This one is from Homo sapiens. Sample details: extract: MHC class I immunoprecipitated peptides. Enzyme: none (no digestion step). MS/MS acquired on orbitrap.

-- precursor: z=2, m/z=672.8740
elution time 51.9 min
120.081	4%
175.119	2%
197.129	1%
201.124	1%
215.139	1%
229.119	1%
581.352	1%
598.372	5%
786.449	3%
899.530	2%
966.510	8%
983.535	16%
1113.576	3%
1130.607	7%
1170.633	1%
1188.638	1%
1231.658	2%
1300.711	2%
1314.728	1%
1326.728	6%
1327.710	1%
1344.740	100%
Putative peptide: LTFPNSSPGLRR
Est. probability: 0.90
Other possibilities: none
Elemental formula: C59H97N19O17; Precursor error: +1.8 ppm; Explained intensity: 86%; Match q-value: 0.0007; Organism: Homo sapiens; Precursor neutral mass: 1343.733 Da; Order taken from the database: P4-R11
Ions assigned:
1344.740 precursor
983.535 y9
966.510 y9-NH3
1130.607 y10
120.081 imm F
1113.576 y10-NH3
175.119 y1
1231.658 y11
215.139 b2
1170.633 b11
581.352 y5-NH3
197.129 b2-H2O